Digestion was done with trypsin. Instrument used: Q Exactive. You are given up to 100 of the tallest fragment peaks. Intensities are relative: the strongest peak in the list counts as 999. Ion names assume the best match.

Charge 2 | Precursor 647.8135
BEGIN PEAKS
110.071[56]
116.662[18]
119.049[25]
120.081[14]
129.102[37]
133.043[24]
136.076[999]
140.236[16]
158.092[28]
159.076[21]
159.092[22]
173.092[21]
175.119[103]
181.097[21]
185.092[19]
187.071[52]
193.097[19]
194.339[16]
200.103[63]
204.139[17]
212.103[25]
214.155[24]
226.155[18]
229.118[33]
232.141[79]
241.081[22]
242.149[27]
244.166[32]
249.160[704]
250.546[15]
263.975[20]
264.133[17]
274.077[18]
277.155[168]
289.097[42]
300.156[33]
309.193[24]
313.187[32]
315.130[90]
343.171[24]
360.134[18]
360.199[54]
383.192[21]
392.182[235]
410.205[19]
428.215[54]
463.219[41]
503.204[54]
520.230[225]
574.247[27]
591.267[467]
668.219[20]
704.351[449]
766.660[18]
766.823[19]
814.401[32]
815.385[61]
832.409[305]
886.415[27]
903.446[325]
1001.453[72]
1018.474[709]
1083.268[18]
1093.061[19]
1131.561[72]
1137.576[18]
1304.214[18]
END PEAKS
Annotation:
| m/z | ion |
|---|---|
| 175.119 | y1 +R |
| 232.141 | y2 +G |
| 360.199 | y3 +Q |
| 520.230 | y4 +C[+57.0215] |
| 832.409 | y7 +QLA |
| 903.446 | y8 +A |
| 1018.474 | y9 +D |
| 1131.561 | y10 +L |
| 277.155 | b2 +YL |
| 392.182 | b3 +D |
| 463.219 | b4 +A |
| 158.092 | y1-NH3 |
| 343.171 | y3-NH3 |
| 503.204 | y4-NH3 |
| 815.385 | y7-NH3 |
| 886.415 | y8-NH3 |
| 1001.453 | y9-NH3 |
| 574.247 | b5-NH3 |
| 249.160 | a2 |
| 159.076 | int. DA-CO |
| 187.071 | int. DA |
| 200.103 | int. AQ |
| 214.155 | int. QL-CO |
| 229.118 | int. LD |
| 242.149 | int. QL |
| 289.097 | int. C[+57.0215]Q |
| 300.156 | int. LDA |
| 313.187 | int. AQL |
| 315.130 | int. DAQ |
| 360.134 | int. AC[+57.0215]Q |
| 428.215 | int. LDAQ |
| 133.043 | C(cam) immonium |
| 136.076 | Y immonium |
Suggested sequence: YLDAQLAC[+57.0215]QGR (prob. 99%)
Chemical formula: C54H87N17O18S
Calculated mass: 1293.6136 Da
Precursor mass error: -0.9 ppm
Explained intensity: 75%
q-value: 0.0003
Measured neutral mass: 1293.612 Da